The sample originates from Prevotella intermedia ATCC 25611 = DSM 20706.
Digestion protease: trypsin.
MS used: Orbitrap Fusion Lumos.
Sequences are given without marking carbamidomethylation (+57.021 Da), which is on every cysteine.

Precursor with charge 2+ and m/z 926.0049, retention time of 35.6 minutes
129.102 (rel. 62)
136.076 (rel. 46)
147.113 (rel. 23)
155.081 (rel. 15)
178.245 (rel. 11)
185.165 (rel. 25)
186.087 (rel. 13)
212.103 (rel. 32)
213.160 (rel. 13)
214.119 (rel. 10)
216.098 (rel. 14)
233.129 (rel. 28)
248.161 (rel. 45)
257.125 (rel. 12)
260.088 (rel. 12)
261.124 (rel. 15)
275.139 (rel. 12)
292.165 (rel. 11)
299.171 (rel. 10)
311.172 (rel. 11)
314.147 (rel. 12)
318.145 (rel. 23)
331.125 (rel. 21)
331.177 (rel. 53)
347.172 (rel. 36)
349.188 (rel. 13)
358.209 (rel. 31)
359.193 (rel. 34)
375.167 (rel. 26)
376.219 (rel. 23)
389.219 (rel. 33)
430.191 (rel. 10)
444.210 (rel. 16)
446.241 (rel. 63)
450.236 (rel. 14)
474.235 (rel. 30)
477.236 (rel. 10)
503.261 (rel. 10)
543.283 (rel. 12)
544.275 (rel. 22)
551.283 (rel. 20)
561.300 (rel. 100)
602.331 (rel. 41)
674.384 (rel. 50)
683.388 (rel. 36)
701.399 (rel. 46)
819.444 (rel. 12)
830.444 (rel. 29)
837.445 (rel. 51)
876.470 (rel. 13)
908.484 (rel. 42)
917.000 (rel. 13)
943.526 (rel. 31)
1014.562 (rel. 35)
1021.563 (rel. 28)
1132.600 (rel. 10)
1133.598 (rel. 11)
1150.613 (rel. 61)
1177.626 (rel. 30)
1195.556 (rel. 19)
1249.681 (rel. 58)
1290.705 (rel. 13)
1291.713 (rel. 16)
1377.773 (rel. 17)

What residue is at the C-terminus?
Lysine (K)

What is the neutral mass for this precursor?
1849.995 Da; that is (m/z − 1.00728) times 2.

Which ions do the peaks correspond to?
y1 +K 147.11 | y2 +T 248.16 | y3 +Q 376.22 | y5 +GQ 561.30 | y6 +I 674.38 | y7 +Y 837.45 | y8 +A 908.48 | y9 +I 1021.56 | y10 +E 1150.61 | y11 +V 1249.68 | y12 +K 1377.77 | y14^2 +PY 819.44 | y16^2 +GG 876.47 | b3 +VGG 214.12 | b4 +P 311.17 | b5 +Y 474.24 | b6 +K 602.33 | b7 +V 701.40 | b8 +E 830.44 | b9 +I 943.53 | b10 +A 1014.56 | b11 +Y 1177.63 | b12 +I 1290.71 | y3-H2O 358.21 | y3-NH3 359.19 | y5-NH3 544.28 | y10-H2O 1132.60 | b7-H2O 683.39 | a2 129.10 | a5 446.24 | precursor-H2O^2 917.00 | int GP 155.08 | int GQ 186.09 | int GGP 212.10 | int PY-CO 233.13 | int QQ 257.13 | int PY 261.12 | int YK 292.17 | int IGQ 299.17 | int GQQ 314.15 | int GPY 318.15 | int GGPY 375.17 | int PYK 389.22 | int EIAY 477.24 | immonium Y 136.08 | y10-H2O isotope 1133.60 | b12 isotope 1291.71

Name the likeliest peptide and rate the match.
VGGPYKVEIAYIGQQTK 99%

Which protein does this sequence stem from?
Cell envelope biogenesis protein OmpA (CTM62_09110, A0A2D3L8F9), residues 72 to 88; the same sequence is also encoded elsewhere (other genes: 12).

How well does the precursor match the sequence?
The m/z should be 926.0042 in theory, so the error is +0.8 ppm.